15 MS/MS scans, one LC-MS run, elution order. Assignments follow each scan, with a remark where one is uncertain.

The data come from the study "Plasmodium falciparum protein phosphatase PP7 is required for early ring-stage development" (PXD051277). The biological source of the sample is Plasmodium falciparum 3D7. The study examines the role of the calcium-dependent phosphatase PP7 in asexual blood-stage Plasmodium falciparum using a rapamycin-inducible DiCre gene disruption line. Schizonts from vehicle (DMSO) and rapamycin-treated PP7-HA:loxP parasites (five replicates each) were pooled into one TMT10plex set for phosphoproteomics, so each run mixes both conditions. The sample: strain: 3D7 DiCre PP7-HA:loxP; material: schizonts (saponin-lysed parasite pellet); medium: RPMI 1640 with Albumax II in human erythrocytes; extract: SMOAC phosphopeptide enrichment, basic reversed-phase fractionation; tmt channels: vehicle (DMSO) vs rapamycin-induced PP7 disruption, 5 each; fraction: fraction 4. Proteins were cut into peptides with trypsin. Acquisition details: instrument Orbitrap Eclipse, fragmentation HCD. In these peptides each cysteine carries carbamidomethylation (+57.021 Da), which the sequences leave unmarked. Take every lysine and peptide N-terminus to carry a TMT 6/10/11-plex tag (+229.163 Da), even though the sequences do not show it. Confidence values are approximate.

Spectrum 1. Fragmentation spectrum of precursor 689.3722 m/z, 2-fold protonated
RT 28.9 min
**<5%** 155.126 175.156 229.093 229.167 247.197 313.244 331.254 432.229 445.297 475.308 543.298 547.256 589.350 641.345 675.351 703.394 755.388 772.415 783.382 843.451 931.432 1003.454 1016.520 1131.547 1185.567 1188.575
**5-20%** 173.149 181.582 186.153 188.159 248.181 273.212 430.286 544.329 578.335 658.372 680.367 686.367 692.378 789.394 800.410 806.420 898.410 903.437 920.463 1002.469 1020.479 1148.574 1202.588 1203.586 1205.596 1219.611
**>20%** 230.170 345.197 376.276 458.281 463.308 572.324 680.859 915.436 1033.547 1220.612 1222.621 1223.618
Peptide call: DLNNNDSK
Confidence in the match: very strong
Precursor error: -0.2 ppm; Backbone bonds with an ion: 7 of 7; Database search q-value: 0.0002
Labelled peaks: 230.170 = cleaved tag, 345.197 = b1, 463.308 = y2, 915.436 = b6, 680.859 = precursor-NH3^2, 458.281 = b2, 376.276 = y1, 572.324 = b3, 1033.547 = y7, 430.286 = a2, 686.367 = b4, 920.463 = y6, 806.420 = y5, 578.335 = y3, 898.410 = b6-NH3, 692.378 = y4, 800.410 = b5, 544.329 = a3, 658.372 = a4, 1002.469 = b7, 680.367 = precursor-H2O^2, 903.437 = y6-NH3, 789.394 = y5-NH3, 675.351 = y4-NH3, 772.415 = a5, 1016.520 = y7-NH3, 445.297 = y2-H2O, 229.093 = internal-NN, 783.382 = b5-NH3

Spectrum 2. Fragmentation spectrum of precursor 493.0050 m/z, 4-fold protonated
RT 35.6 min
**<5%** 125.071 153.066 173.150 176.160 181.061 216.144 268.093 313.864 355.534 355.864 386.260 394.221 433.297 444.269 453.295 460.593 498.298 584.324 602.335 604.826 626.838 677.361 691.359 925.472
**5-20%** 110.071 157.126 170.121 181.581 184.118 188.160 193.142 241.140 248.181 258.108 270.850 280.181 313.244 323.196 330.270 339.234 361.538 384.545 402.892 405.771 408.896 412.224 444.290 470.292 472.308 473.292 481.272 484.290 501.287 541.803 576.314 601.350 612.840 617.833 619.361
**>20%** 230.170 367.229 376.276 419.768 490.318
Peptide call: HNKEDS(ph)TENK
Confidence in the match: strong
Precursor error: -0.7 ppm; Backbone bonds with an ion: 8 of 9; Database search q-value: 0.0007
Labelled peaks: 230.170 = cleaved tag, 490.318 = y2, 376.276 = y1, 367.229 = b1, 419.768 = b3^2, 541.803 = b5^2, 484.290 = b4^2, 601.350 = y3-H2O, 576.314 = b6-H3PO4^2, 241.140 = b2^2, 473.292 = y2-NH3, 280.181 = b3^3, 361.538 = b5^3, 619.361 = y3, 110.071 = Imm-H, 323.196 = b4^3, 339.234 = a1, 184.118 = b1^2, 481.272 = b2, 472.308 = y2-H2O, 602.335 = y3-NH3, 626.838 = b7-H3PO4^2, 691.359 = b8-H3PO4^2

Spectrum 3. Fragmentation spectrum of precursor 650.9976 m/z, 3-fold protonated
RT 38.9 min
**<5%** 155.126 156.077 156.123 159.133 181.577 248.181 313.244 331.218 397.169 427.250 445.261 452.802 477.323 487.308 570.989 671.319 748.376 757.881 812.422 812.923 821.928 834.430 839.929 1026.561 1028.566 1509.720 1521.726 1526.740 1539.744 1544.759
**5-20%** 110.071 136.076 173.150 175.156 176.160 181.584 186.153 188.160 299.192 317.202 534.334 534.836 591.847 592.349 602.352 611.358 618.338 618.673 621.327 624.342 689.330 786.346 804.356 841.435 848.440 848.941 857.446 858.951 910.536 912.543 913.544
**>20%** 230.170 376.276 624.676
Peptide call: SQEDDY(ph)GNKK
Confidence in the match: strong
Other contenders: S(ph)QEDDYGNKK (very weak)
The site of the modification is ambiguous.
Precursor error: +0.3 ppm; Backbone bonds with an ion: 6 of 9
Labelled peaks for the leading candidate: 230.170 = cleaved tag, 376.276 = y1, 618.673 = precursor-H3PO4^3+i, 136.076 = Imm-Y, 804.356 = b5, 317.202 = b1, 786.346 = b5-H2O, 618.338 = precursor-H3PO4^3, 689.330 = b4, 671.319 = b4-H2O, 427.250 = b2-H2O, 452.802 = y4^2, 445.261 = b2

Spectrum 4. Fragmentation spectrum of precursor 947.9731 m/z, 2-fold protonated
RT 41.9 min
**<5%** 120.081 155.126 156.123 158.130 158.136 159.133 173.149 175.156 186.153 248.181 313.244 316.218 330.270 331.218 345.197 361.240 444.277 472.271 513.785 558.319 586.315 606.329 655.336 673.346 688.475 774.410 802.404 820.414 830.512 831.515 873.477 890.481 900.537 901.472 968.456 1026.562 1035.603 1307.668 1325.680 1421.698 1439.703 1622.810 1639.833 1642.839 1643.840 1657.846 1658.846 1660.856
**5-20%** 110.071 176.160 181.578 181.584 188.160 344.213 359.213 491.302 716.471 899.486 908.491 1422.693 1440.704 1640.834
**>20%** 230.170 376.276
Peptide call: EKNS(ph)YEDDK
Confidence in the match: moderate
Other contenders: EKNSY(ph)EDDK (very weak)
The site of the modification is ambiguous.
Labelled peaks for the leading candidate: 230.170 = cleaved tag, 376.276 = y1, 491.302 = y2, 716.471 = b2, 359.213 = b1, 331.218 = a1, 830.512 = b3, 606.329 = y3, 688.475 = a2, 1421.698 = b8-H3PO4

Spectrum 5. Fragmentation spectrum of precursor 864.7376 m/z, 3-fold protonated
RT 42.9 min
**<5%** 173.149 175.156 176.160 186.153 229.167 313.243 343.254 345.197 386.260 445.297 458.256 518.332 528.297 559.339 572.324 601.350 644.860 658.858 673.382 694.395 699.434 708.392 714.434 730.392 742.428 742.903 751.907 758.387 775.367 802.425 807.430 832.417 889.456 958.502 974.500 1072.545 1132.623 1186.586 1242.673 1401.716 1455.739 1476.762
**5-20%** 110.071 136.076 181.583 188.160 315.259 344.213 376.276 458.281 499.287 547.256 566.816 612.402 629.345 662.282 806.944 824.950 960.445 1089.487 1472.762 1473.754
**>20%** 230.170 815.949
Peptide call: IDNGESDEYNSTNQS(ph)PRK
Confidence in the match: weak
Other contenders: IDNGESDEYNST(ph)NQSPRK (very weak); IDNGESDEYNS(ph)TNQSPRK (very weak)
The site of the modification is ambiguous.
Labelled peaks for the leading candidate: 230.170 = cleaved tag, 376.276 = y1, 458.281 = b2, 629.345 = b4, 960.445 = b7, 612.402 = y3-NH3, 315.259 = a1, 1089.487 = b8, 136.076 = Imm-Y, 758.387 = b5, 343.254 = b1, 601.350 = a4, 572.324 = b3, 1242.673 = y9-H3PO4, 730.392 = a5

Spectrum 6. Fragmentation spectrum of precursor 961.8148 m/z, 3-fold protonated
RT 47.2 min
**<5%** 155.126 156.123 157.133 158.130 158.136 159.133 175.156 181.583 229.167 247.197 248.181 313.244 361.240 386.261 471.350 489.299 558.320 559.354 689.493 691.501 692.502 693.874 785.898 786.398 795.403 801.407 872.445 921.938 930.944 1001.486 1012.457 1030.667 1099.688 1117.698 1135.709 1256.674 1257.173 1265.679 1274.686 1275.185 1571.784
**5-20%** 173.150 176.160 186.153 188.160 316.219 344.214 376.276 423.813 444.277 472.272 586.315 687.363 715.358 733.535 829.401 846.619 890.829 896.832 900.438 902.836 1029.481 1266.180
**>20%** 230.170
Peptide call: NQNENAEKS(ph)DSS(ph)DLKK
Confidence in the match: moderate
Other contenders: NQNENAEKS(ph)DS(ph)SDLKK (very weak)
The site of the modification is ambiguous.
Labelled peaks for the leading candidate: 230.170 = cleaved tag, 344.214 = b1, 376.276 = y1, 846.619 = y3, 472.272 = b2, 829.401 = b5, 586.315 = b3, 715.358 = b4, 423.813 = y3^2, 1029.481 = b7, 444.277 = a2, 316.219 = a1, 687.363 = a4, 900.438 = b6, 733.535 = y2, 786.398 = b10-H3PO4^2+i, 785.898 = b10-H3PO4^2, 1117.698 = y6-H3PO4, 558.320 = a3, 872.445 = a6, 559.354 = y6-H3PO4^2, 801.407 = a5, 1001.486 = a7, 693.874 = b8^2, 1030.667 = y5-H3PO4, 1012.457 = b7-NH3

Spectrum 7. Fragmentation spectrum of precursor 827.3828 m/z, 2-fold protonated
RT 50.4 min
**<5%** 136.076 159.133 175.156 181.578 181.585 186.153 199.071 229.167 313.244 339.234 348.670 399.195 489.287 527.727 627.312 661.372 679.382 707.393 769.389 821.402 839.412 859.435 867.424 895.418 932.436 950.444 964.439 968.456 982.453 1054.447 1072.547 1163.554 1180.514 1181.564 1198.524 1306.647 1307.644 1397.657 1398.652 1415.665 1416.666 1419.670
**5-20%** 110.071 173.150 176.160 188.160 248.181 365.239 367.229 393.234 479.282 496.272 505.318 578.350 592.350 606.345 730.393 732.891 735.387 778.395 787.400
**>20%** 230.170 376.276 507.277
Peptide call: YNVECS(ph)SEK
Confidence in the match: strong
Other contenders: YNVECSS(ph)EK (very weak)
The site of the modification is ambiguous.
Precursor error: -0.7 ppm; Backbone bonds with an ion: 8 of 8
Labelled peaks for the leading candidate: 230.170 = cleaved tag, 507.277 = b2, 376.276 = y1, 735.387 = b4, 393.234 = b1, 778.395 = precursor-H3PO4^2, 578.350 = a3, 606.345 = b3, 365.239 = a1, 592.350 = y3, 479.282 = a2, 505.318 = y2, 136.076 = Imm-Y, 661.372 = y4-H3PO4, 707.393 = a4, 821.402 = y5-H3PO4, 950.444 = y6-H3PO4, 895.418 = b5, 867.424 = a5, 1163.554 = y8-H3PO4, 964.439 = b6-H3PO4, 1180.514 = b8-H3PO4

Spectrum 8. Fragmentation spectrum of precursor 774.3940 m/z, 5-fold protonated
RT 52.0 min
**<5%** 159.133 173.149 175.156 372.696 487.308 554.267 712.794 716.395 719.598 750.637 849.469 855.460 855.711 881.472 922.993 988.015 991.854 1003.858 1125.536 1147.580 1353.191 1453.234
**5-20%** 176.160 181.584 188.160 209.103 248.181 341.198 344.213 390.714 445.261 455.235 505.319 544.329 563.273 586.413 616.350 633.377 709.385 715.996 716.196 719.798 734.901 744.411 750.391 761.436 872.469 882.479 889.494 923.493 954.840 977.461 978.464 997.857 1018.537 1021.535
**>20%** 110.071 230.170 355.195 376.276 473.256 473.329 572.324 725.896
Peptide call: NEVHAETDVTKNET(ph)QEKEEQQQEK
Confidence in the match: moderate
Other contenders: NEVHAETDVT(ph)KNETQEKEEQQQEK (very weak)
The site of the modification is ambiguous.
Labelled peaks for the leading candidate: 572.324 = b3, 473.256 = b2, 110.071 = Imm-H, 230.170 = cleaved tag, 355.195 = b4^2, 376.276 = y1, 445.261 = a2, 563.273 = b8^2, 344.213 = b1, 505.319 = y2, 544.329 = a3, 390.714 = b5^2, 455.235 = b6^2, 633.377 = y3, 709.385 = b4, 923.493 = y11-H3PO4^2+i, 761.436 = y4, 616.350 = y3-NH3, 889.494 = y5, 1018.537 = y6, 744.411 = y4-NH3, 209.103 = internal-HA, 872.469 = y5-NH3, 881.472 = y10^2, 554.267 = b8-H2O^2, 922.993 = y11-H3PO4^2, 1147.580 = y7, 487.308 = y2-H2O, 1125.536 = b8

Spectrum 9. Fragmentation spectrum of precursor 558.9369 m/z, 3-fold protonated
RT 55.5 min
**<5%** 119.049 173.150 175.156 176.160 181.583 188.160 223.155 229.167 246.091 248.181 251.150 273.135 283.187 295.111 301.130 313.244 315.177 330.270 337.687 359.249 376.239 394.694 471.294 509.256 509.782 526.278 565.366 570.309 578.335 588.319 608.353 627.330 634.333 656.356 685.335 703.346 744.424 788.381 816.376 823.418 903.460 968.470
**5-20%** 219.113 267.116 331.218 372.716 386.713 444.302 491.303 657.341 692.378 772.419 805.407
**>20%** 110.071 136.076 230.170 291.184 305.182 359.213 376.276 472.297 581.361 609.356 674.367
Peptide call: ELHYMNS(ph)DK
Confidence in the match: very strong
Precursor error: -0.1 ppm; Backbone bonds with an ion: 8 of 8; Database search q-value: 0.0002
Labelled peaks: 472.297 = b2, 609.356 = b3, 136.076 = Imm-Y, 230.170 = cleaved tag, 305.182 = b3^2, 359.213 = b1, 110.071 = Imm-H, 376.276 = y1, 674.367 = y4-H3PO4, 581.361 = a3, 805.407 = y5-H3PO4, 444.302 = a2, 491.303 = y2, 386.713 = b4^2, 331.218 = a1, 267.116 = internal-YM-CO, 772.419 = b4, 968.470 = y6-H3PO4, 337.687 = y4-H3PO4^2, 744.424 = a4, 526.278 = precursor-H3PO4^3, 509.256 = b6^2, 251.150 = internal-LH, 301.130 = internal-HY, 903.460 = b5, 223.155 = internal-LH-CO, 246.091 = internal-MN, 295.111 = internal-YM, 273.135 = internal-HY-CO, 359.249 = y1-NH3

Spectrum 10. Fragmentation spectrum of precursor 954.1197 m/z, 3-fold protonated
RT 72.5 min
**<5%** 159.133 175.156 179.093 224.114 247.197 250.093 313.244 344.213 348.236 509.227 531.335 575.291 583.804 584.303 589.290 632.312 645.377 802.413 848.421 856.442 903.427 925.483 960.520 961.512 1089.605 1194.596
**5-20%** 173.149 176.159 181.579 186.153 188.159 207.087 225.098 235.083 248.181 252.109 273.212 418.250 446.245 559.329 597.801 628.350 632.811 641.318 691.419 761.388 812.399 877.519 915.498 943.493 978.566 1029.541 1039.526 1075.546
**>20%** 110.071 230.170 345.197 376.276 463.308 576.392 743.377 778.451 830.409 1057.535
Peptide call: DTLSDSLNHS(ph)M(ox)NNQTVSDISK
Confidence in the match: moderate
Other contenders: DTLSDS(ph)LNHSM(ox)NNQTVSDISK (very weak)
The site of the modification is ambiguous.
Labelled peaks for the leading candidate: 230.170 = cleaved tag, 110.071 = Imm-H, 743.377 = b5-H2O, 376.276 = y1, 576.392 = y3, 1057.535 = b8-H2O, 463.308 = y2, 778.451 = y5, 345.197 = b1, 830.409 = b6-H2O, 446.245 = b2, 877.519 = y6, 691.419 = y4, 978.566 = y7, 943.493 = b7-H2O, 418.250 = a2, 559.329 = b3, 761.388 = b5, 641.318 = b10-H3PO4^2, 252.109 = internal-NH, 628.350 = b4-H2O, 1075.546 = b8, 597.801 = b9-H2O^2, 1194.596 = b9-H2O, 848.421 = b6, 531.335 = a3, 224.114 = internal-NH-CO, 961.512 = b7, 1089.605 = y8-NH3

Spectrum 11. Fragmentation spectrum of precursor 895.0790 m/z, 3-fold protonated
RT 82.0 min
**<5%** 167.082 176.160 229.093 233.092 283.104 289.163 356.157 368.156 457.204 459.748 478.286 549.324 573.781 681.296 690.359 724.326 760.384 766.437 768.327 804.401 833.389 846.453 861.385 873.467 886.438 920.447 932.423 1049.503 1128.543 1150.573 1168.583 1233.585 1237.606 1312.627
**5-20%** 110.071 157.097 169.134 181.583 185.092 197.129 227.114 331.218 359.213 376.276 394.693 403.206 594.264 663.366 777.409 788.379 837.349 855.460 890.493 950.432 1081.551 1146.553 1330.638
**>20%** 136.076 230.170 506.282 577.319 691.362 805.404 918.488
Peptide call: EFANNIYSSPSPVLS(ph)SSHTEHA
Confidence in the match: strong
Precursor error: -0.5 ppm; Backbone bonds with an ion: 14 of 21
Labelled peaks: 805.404 = b5, 691.362 = b4, 230.170 = cleaved tag, 506.282 = b2, 918.488 = b6, 136.076 = Imm-Y, 577.319 = b3, 777.409 = a5, 359.213 = b1, 950.432 = y9-H3PO4, 1146.553 = y11-H3PO4, 169.134 = internal-PV-CO, 110.071 = Imm-H, 227.114 = y2, 890.493 = a6, 837.349 = y8-H3PO4, 1330.638 = y13-H3PO4, 185.092 = internal-SP, 594.264 = y5, 1081.551 = b7, 157.097 = internal-SP-CO, 197.129 = internal-PV, 788.379 = b5-NH3, 663.366 = a4, 331.218 = a1, 1233.585 = y12-H3PO4, 478.286 = a2, 1168.583 = b8, 167.082 = internal-SP-H2O, 549.324 = a3, 1150.573 = b8-H2O, 457.204 = y4, 229.093 = internal-NN, 681.296 = y6, 768.327 = y7, 1049.503 = y10-H3PO4, 1237.606 = b9-H2O, 573.781 = y11-H3PO4^2, 368.156 = internal-HTE, 356.157 = y3

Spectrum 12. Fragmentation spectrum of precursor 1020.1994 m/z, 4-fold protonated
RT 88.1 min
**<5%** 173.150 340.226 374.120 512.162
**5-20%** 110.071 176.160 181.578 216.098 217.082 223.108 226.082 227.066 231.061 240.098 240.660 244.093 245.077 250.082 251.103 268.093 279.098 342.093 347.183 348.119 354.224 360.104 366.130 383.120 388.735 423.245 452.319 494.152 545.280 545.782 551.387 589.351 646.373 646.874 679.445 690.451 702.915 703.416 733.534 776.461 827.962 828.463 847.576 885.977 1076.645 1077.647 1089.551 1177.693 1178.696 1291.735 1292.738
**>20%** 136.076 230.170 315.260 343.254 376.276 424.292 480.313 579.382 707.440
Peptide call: IHVQS(ph)S(ph)EDENEDDEEYDSYINTNDNKK
Confidence in the match: moderate
Other contenders: IHVQS(ph)SEDENEDDEEY(ph)DSYINTNDNKK (very weak)
The site of the modification is ambiguous.
Labelled peaks for the leading candidate: 480.313 = b2, 230.170 = cleaved tag, 579.382 = b3, 343.254 = b1, 707.440 = b4, 136.076 = Imm-Y, 315.260 = a1, 376.276 = y1, 424.292 = y3^2, 354.224 = b4^2, 452.319 = a2, 646.874 = y7^2+i, 847.576 = y3, 245.077 = internal-ED, 646.373 = y7^2, 551.387 = a3, 828.463 = y10^2+i, 1292.738 = y7+i, 703.416 = y8^2+i, 702.915 = y8^2, 348.119 = internal-YDS-H2O, 110.071 = Imm-H, 1291.735 = y7, 342.093 = internal-EDD-H2O, 776.461 = b5-H3PO4, 279.098 = internal-YD, 827.962 = y10^2, 227.066 = internal-ED-H2O, 679.445 = a4, 240.660 = b2^2, 226.082 = internal-EN-H2O, 1178.696 = y6+i, 366.130 = internal-YDS, 223.108 = internal-SY-CO, 1177.693 = y6, 360.104 = internal-EDD, 244.093 = internal-EN, 589.351 = y6^2, 217.082 = internal-ED-CO, 251.103 = internal-SY, 1077.647 = y5+i, 733.534 = y2, 231.061 = internal-DD, 1076.645 = y5, 216.098 = internal-NT, 388.735 = b5-H3PO4^2, 374.120 = internal-EDE

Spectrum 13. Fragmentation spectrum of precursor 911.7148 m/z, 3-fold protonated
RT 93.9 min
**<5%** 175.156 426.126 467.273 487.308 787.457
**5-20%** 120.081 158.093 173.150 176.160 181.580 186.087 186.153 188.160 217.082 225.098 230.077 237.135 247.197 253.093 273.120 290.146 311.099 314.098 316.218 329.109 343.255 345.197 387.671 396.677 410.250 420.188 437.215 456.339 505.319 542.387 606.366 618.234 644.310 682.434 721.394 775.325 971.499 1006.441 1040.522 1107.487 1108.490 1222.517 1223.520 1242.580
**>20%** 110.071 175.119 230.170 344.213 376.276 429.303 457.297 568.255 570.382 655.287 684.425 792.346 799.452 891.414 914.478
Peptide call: NILNDDGS(ph)SDGNDTDVHSMFDR
Confidence in the match: moderate
Other contenders: NILNDDGSS(ph)DGNDTDVHSMFDR (very weak)
The site of the modification is ambiguous.
Labelled peaks for the leading candidate: 230.170 = cleaved tag, 110.071 = Imm-H, 457.297 = b2, 344.213 = b1, 655.287 = y5, 175.119 = y1, 570.382 = b3, 792.346 = y6, 914.478 = b6, 429.303 = a2, 684.425 = b4, 799.452 = b5, 891.414 = y7, 568.255 = y4, 396.677 = y6^2, 225.098 = internal-HS, 316.218 = a1, 1006.441 = y8, 437.215 = y3, 1108.490 = y9+i, 1107.487 = y9, 120.081 = Imm-F, 420.188 = y3-NH3, 290.146 = y2, 1242.580 = b10-H3PO4, 237.135 = internal-VH, 1223.520 = y10+i, 387.671 = y6-H2O^2, 1040.522 = b8-H3PO4, 230.077 = internal-ND, 273.120 = y2-NH3, 217.082 = internal-DT, 1222.517 = y10, 971.499 = b7, 158.093 = y1-NH3, 542.387 = a3, 775.325 = y6-NH3

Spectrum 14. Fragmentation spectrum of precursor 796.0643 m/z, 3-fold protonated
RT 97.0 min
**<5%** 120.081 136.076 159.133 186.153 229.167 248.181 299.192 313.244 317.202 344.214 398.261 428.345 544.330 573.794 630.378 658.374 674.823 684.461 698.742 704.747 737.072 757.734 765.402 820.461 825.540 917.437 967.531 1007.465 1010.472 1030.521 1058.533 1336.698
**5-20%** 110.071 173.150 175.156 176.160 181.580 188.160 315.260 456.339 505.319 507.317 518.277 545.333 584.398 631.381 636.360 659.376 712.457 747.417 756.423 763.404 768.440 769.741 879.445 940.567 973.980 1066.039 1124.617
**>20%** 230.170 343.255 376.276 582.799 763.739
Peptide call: LLQQIDS(ph)DERNEEMK
Confidence in the match: very strong
Precursor error: +2.4 ppm; Backbone bonds with an ion: 13 of 14; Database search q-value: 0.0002
Labelled peaks: 230.170 = cleaved tag, 376.276 = y1, 582.799 = y7^2, 343.255 = b1, 456.339 = b2, 315.260 = a1, 584.398 = b3, 712.457 = b4, 1124.617 = b8-H3PO4, 507.317 = y2, 763.404 = precursor-H3PO4^3, 518.277 = y6^2, 636.360 = y3, 940.567 = b6, 879.445 = y5, 573.794 = y7-H2O^2, 765.402 = y4, 825.540 = b5, 674.823 = y9-H3PO4^2, 684.461 = a4, 428.345 = a2

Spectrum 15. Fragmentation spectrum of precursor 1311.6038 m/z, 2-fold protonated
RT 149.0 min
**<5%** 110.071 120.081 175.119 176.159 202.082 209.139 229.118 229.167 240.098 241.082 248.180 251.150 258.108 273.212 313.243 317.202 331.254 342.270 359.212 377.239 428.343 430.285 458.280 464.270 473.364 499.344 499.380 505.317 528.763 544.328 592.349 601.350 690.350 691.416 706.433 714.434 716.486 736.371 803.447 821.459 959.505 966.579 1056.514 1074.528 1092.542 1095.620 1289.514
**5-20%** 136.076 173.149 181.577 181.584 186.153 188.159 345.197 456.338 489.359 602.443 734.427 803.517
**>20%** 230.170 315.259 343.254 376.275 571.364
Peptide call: IIDYSS(ph)S(ph)DEQEYSNILK
Confidence in the match: strong
Other contenders: IIDYS(ph)SS(ph)DEQEYSNILK (very weak); IIDYS(ph)S(ph)SDEQEYSNILK (very weak)
The site of the modification is ambiguous.
Precursor error: -1.0 ppm; Backbone bonds with an ion: 12 of 16; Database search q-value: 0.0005
Labelled peaks for the leading candidate: 230.170 = cleaved tag, 571.364 = b3, 376.275 = y1, 343.254 = b1, 315.259 = a1, 489.359 = y2, 456.338 = b2, 136.076 = Imm-Y, 803.517 = y5, 602.443 = y3, 734.427 = b4, 803.447 = b5-H2O, 716.486 = y4, 966.579 = y6, 706.433 = a4, 428.343 = a2, 258.108 = internal-EQ, 202.082 = internal-SN, 1095.620 = y7, 240.098 = internal-EQ-H2O, 229.118 = internal-ID, 821.459 = b5